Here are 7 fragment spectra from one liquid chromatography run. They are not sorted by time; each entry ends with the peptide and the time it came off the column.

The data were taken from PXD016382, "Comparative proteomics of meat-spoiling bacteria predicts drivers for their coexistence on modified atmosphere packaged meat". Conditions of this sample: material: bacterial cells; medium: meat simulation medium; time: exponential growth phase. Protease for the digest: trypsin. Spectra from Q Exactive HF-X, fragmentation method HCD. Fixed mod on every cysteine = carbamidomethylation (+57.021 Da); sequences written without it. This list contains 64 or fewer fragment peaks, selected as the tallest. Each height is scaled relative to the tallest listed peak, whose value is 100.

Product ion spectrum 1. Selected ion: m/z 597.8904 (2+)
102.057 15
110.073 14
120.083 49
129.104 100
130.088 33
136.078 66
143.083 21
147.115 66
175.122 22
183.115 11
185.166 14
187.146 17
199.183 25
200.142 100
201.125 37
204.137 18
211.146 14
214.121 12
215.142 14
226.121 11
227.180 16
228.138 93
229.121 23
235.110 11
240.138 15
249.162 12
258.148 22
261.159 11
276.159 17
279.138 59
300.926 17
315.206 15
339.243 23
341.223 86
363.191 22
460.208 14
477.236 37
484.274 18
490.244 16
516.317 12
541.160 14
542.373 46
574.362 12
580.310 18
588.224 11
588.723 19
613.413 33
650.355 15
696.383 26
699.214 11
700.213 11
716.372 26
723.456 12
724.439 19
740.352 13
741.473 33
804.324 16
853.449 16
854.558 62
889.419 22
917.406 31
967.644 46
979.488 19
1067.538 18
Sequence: NLLLQAPLKGK, probability 99%
Interpreted peaks: a2 (200.142), y1-H2O (129.104), b2 (228.138), b3 (341.223), y1 (147.115), y8 (854.558), y5 (542.373), y9 (967.644), y1-NH3 (130.088), y6 (613.413), y7 (741.473), internal-PLK (339.243), y7-NH3 (724.439), y2 (204.137), y3-NH3 (315.206)
Recorded at 44.1 min

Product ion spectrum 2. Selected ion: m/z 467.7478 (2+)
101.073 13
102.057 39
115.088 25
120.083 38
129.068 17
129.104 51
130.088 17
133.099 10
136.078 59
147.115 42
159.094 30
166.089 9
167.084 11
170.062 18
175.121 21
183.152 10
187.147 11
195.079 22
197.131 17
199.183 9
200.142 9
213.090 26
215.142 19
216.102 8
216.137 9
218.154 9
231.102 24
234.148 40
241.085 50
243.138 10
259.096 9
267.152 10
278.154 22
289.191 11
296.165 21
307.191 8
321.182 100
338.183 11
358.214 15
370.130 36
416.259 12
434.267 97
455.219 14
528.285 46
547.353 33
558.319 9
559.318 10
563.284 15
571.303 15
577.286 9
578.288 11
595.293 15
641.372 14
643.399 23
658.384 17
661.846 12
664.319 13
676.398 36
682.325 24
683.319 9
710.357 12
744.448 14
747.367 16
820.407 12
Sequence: EEEILSSK, probability 99%
Interpreted peaks: y3 (321.182), y4 (434.267), y1-H2O (129.104), b2-H2O (241.085), y1 (147.115), y2 (234.148), a1 (102.057), b3-H2O (370.130), y6 (676.398), y5 (547.353), a2 (231.102), y1-NH3 (130.088), y6-H2O (658.384), y4-H2O (416.259), y2-H2O (216.137), b2 (259.096)
Recorded at 32.4 min

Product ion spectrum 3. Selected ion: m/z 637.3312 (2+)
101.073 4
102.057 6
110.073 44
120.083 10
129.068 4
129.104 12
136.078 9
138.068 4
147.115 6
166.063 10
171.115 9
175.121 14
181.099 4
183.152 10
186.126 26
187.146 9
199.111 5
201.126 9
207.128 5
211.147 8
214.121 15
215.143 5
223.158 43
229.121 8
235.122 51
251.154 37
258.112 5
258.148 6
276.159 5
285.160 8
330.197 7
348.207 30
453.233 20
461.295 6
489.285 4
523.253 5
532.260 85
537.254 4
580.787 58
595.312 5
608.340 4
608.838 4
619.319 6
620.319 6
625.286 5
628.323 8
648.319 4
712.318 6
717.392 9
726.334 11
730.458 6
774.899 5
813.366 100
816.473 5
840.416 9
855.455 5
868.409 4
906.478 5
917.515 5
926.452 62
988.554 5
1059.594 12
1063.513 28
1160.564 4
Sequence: IPHISTGDMFR, probability 99%
Interpreted peaks: y7 (813.366), y9 2+ (532.260), y8 (926.452), y10 2+ (580.787), internal-PH (235.122), immonium H (110.073), internal-HI-CO (223.158), internal-HI (251.154), b3 (348.207), y9 (1063.513), y3 (453.233), y1 (175.121), y6 (726.334), a2 (183.152), immonium F (120.083), internal-IS (201.126), b2 (211.147), prec-H2O 2+ (628.323), b3-H2O (330.197), b4 (461.295), y5 (625.286), internal-PH-CO (207.128), y9-H2O 2+ (523.253), y10 (1160.564)
Recorded at 45.7 min

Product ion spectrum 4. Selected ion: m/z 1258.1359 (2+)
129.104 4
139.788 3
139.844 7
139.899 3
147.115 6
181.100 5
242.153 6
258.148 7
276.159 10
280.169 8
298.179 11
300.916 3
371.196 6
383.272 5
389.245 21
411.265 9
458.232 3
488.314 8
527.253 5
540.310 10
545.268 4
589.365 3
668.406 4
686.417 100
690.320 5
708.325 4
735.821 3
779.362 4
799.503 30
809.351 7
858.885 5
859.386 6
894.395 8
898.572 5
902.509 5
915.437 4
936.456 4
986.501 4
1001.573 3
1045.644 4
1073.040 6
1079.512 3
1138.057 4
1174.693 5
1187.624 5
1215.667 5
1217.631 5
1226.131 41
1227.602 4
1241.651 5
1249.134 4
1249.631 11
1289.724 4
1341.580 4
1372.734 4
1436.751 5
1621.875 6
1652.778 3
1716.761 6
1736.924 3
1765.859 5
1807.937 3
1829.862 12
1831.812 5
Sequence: AAVESSYADGKM[+15.9949]DEFVLPTVIEK, probability 99%
Interpreted peaks: y6 (686.417), prec-CH4SO 2+ (1226.131), y7 (799.503), y3 (389.245), b17 (1829.862), internal-PTV (298.179), prec-NH3 2+ (1249.631), internal-PTVIE (540.310), y2 (276.159), internal-VLPT (411.265), y4 (488.314), b9 (894.395), internal-PTV-H2O (280.169), b15 2+ (809.351), y2-H2O (258.148), b16 (1716.761), y14 (1621.875), b16 2+ iso1 (859.386), y1 (147.115), b3 (242.153), b4 (371.196), y19 2+ (1073.040), b7-H2O (690.320), y8 (898.572), b16 2+ (858.885), b6-H2O (527.253), b17-CH4SO (1765.859), y10 (1174.693), y12 (1436.751), y9 (1045.644), y1-H2O (129.104), prec-H2O 2+ (1249.134), b7 (708.325), y6-H2O (668.406), b8 (779.362), b13 (1341.580), b17 2+ (915.437), y11 (1289.724), b6 (545.268), y5 (589.365), b5 (458.232), b11 (1079.512), y16 (1807.937), b14 2+ (735.821)
Recorded at 52.9 min

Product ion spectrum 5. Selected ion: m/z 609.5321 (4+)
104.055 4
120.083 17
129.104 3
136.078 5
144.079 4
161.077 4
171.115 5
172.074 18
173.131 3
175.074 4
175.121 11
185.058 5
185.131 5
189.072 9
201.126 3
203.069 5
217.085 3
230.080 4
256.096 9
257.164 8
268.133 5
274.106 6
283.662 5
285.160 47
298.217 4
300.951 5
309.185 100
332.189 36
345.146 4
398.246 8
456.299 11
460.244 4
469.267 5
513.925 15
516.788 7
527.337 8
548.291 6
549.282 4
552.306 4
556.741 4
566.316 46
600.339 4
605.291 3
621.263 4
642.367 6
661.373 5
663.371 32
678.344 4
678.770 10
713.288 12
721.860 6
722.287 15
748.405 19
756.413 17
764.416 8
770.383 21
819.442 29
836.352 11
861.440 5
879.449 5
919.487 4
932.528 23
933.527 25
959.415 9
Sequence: DSAAEKGHSNDEDSLDTPPFFR, probability 99%
Interpreted peaks: y4 (566.316), y5 2+ (332.189), y5 (663.371), immonium F (120.083), b14 2+ (722.287), b14-H2O 2+ (713.288), b16 2+ (836.352), y1 (175.121), b3-H2O (256.096), y6 (764.416), b3 (274.106), y7 (879.449), y3 (469.267), b2 (203.069), y7-H2O (861.440), y4 2+ (283.662), b2-H2O (185.058), a2 (175.074), b11 2+ (556.741), b12 2+ (621.263), b4 (345.146)
Probably mixed in: NGLLASLNSTAR, charge 2, m/z 608.85; its peaks: b2 (172.074), b3 (285.160), b4 (398.246), y6 (661.373), y7 (748.405), y8 (819.442), y9 (932.528)
Recorded at 47.5 min

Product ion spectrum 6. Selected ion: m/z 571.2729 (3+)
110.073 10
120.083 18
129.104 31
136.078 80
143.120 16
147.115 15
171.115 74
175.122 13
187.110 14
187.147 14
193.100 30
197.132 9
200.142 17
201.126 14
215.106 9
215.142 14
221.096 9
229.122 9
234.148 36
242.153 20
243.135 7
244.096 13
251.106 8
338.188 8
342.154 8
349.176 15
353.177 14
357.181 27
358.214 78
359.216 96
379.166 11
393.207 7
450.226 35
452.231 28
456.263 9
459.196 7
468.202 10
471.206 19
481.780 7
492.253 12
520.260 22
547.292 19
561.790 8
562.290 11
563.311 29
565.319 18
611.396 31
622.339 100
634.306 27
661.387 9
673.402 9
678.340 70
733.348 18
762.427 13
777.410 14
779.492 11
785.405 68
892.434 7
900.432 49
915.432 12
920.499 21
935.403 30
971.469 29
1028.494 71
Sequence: FGHEVYSDVDLTDSK, probability 99%
Interpreted peaks: immonium Y (136.078), y6 (678.340), y2 (234.148), y4 (450.226), y1-H2O (129.104), b8 (935.403), y5 (563.311), b4 (471.206), immonium F (120.083), y3 (349.176), y1 (147.115), y7 (777.410), immonium H (110.073), b8 2+ (468.202), y8 (892.434), b8-H2O 2+ (459.196)
Probably mixed in: LGADYGINYR, charge 2, m/z 571.29; its peaks: b2 (171.115), y1 (175.122), b3 (242.153), y2 (338.188), b4 (357.181), y3 (452.231), y4 (565.319), y5 (622.339), y6 (785.405), y7 (900.432), y8 (971.469), y9 (1028.494)
Recorded at 41.3 min

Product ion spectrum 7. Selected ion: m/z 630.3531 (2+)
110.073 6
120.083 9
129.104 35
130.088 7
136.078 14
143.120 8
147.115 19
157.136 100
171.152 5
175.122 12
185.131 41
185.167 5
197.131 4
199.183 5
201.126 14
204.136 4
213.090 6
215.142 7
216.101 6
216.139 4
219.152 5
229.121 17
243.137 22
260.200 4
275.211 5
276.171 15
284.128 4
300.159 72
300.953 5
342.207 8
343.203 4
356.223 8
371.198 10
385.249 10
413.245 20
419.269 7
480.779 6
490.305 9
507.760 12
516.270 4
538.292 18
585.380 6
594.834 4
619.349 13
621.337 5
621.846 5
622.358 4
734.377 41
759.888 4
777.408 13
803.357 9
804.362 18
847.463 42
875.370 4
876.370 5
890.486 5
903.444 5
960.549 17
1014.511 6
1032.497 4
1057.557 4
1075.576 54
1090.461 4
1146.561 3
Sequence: AIDLLDEAGSKK, probability 99%
Interpreted peaks: a2 (157.136), b3 (300.159), y10 (1075.576), y8 (847.463), y7 (734.377), b2 (185.131), y1-H2O (129.104), b4 (413.245), y1 (147.115), y10 2+ (538.292), internal-ID (229.121), y9 (960.549), internal-ID-CO (201.126), y6 (619.349), a4 (385.249), y5 (490.305), internal-IDL (342.207), y1-NH3 (130.088), y4 (419.269), internal-AGS (216.101), y9 2+ (480.779), y2 (275.211), prec-NH3 2+ (621.846), y11 2+ (594.834), internal-SK (216.139), y10-H2O (1057.557)
Recorded at 42.3 min